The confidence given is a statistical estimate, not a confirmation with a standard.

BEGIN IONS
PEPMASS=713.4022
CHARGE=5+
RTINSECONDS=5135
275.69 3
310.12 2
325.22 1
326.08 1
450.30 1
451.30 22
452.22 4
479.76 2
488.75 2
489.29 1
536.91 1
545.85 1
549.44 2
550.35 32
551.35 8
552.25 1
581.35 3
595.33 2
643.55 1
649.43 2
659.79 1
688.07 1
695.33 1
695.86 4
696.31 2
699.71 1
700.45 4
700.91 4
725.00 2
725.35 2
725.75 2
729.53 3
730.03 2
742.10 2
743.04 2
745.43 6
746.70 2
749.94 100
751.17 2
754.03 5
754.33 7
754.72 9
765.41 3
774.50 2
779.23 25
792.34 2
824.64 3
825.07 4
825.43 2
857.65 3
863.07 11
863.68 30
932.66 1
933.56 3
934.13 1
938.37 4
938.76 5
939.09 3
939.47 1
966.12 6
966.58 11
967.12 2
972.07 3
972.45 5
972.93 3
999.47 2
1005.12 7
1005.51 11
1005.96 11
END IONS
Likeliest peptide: (tmtpro)-YLPSPLDVEAIEGHDVK(tmtpro)DPETVVK(tmtpro), confident
Mods: a TMTpro tag on the N-terminus, a TMTpro tag on K17 and a TMTpro tag on K24
Elemental formula: C143[13C]21H263N31[15N]6O49
Calculated monoisotopic mass: 3561.9752 Da
Intensity explained: 29%
Bond coverage: 6 of 23
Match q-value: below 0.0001
Source protein: Elongation factor G (fusA, A0A291QDD4)
Location: 290-313
Neutral mass: 3561.975 Da
Residues the ladder does not order: Y1-L2, P3-S4, P5-L6, D7-E12, G13-V22
Peak labels: y1 = 451.30 | y1 isotope = 452.22 | y2 = 550.35 | y2 isotope = 551.35 | b2 = 581.35 | b4 = 765.41 | y18+++ = 863.68 | y12++ = 966.58 | b22+++ = 1005.51

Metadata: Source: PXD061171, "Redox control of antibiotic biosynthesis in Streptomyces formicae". The sample originates from Streptomyces formicae. Recorded for this sample: material: whole-cell biomass; medium: SFM agar; time: 5 days growth. Digestion enzyme: trypsin. Instrument and fragmentation method: Orbitrap Eclipse, CID. Fragment masses are of low resolution, good to about 0.5 m/z.